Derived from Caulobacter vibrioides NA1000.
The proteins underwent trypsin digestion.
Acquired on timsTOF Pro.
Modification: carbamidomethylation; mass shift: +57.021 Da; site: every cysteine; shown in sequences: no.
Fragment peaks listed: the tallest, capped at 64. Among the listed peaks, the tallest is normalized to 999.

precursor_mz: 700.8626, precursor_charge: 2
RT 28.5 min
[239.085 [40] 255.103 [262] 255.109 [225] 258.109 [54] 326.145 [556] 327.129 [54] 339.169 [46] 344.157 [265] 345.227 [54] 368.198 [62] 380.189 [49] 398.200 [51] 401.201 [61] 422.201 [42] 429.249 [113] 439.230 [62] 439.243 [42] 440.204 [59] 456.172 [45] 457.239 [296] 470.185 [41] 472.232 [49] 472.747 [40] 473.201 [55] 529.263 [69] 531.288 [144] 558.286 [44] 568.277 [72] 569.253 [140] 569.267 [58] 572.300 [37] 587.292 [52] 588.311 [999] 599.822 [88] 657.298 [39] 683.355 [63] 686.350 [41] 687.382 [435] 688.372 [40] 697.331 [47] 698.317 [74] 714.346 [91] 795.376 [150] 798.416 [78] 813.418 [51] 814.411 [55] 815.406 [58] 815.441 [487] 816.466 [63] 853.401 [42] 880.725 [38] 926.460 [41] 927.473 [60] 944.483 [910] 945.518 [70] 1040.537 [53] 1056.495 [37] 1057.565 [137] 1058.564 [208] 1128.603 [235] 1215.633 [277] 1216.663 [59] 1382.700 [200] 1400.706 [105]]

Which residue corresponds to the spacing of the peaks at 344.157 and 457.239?
Delta = 113.082; match: leucine or isoleucine (L/I) (residue mass 113.084).

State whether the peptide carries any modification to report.
No.

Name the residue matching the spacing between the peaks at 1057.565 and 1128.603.
The gap equals 71.038 and corresponds to alanine (A), which has a residue mass of 71.037.

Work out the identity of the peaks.
345.227 y3 +VAR | 531.288 y5 +GE | 588.311 y6 +G | 687.382 y7 +V | 815.441 y8 +Q | 944.483 y9 +E | 472.747 y9++ | 1057.565 y10 +I | 1128.603 y11 +A | 1215.633 y12 +S | 344.157 b4 | 457.239 b5 +I | 714.346 b7 +EQ | 813.418 b8 +V | 1056.495 b11 +GGE | 798.416 y8-NH3 | 926.460 y9-H2O | 1040.537 y10-NH3 | 255.109 b3-H2O | 326.145 b4-H2O | 327.129 b4-NH3 | 439.230 b5-H2O | 568.277 b6-H2O | 569.253 b6-NH3 | 853.401 b9-NH3 | 429.249 a5 | 686.350 a7 | 1400.706 parent | 258.109 internal-EQ | 401.201 internal-SAIE

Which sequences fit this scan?
NASAIEQVGGEVAR 0.99

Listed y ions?
y3, y5, y6, y7, y8, y9, y10, y11 and y12.